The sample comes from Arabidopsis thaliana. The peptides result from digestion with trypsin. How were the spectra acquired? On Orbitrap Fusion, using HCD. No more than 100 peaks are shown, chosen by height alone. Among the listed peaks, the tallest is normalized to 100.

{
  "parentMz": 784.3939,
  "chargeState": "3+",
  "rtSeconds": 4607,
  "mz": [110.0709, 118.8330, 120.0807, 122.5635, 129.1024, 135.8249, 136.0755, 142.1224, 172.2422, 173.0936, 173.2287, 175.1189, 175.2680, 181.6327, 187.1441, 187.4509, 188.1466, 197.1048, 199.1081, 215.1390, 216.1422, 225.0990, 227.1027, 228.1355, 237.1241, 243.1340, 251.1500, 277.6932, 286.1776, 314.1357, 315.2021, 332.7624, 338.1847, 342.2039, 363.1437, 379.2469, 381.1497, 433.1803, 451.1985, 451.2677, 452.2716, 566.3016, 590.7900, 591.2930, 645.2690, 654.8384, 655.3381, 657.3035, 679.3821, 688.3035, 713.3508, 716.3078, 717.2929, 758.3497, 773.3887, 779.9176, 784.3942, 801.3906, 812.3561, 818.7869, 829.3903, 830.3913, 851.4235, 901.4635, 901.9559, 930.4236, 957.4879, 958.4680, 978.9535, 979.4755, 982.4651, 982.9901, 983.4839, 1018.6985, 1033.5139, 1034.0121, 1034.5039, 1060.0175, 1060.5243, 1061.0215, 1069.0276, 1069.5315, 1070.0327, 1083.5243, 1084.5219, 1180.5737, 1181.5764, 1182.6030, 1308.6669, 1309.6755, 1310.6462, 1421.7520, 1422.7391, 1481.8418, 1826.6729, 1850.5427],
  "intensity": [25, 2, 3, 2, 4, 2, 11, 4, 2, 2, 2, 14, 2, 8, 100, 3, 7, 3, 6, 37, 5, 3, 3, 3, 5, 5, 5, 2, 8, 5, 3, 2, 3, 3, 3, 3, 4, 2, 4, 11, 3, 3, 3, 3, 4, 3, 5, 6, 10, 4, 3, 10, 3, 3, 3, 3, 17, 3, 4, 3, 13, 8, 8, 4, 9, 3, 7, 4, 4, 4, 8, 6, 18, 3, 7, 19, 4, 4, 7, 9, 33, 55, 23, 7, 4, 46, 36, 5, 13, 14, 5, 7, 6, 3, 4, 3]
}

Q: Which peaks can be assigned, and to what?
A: 175.1189: y(1)+ +R; 338.1847: y(2)+ +Y; 451.2677: y(3)+ +L; 566.3016: y(4)+ +D; 679.3821: y(5)+ +I; 851.4235: y(7)+ +GD; 982.4651: y(8)+ +M; 1083.5243: y(9)+ +T; 1180.5737: y(10)+ +P; 590.7900: y(10)++; 1308.6669: y(11)+ +K; 654.8384: y(11)++; 1421.7520: y(12)+ +L; 779.9176: y(13)++ +H; 901.4635: y(15)++ +NE; 982.9901: y(16)++ +Y; 1033.5139: y(17)++ +T; 1069.0276: y(18)++ +A; 215.1390: b(2)+ +TI; 286.1776: b(3)+ +A; 930.4236: b(8)+; 1060.0175: y(18)-H2O++; 1060.5243: y(18)-NH3++; 187.1441: a(2)+; 784.3942: precursor+++; 173.0936: int. AT; 199.1081: int. PT; 251.1500: int. HL; 342.2039: int. IDL; 379.2469: int. HLK; 110.0709: imm(H); 136.0755: imm(Y); 188.1466: a(2)+ isotope; 216.1422: b(2)+ isotope; 452.2716: y(3)+ isotope; 591.2930: y(10)++ isotope; 655.3381: y(11)++ isotope; 1061.0215: y(18)-NH3++ isotope; 1069.5315: y(18)++ isotope; 1070.0327: y(18)++ 2nd isotope; 1084.5219: y(9)+ isotope; 1181.5764: y(10)+ isotope; 1309.6755: y(11)+ isotope

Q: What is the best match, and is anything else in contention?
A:
1. TIATYNEHLKPTMGDIDLYR 0.99

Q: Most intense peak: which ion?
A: The peak at m/z 187.1441 is the ion a(2)+, which here means the first 2 residues (TI), charge 1+, minus CO.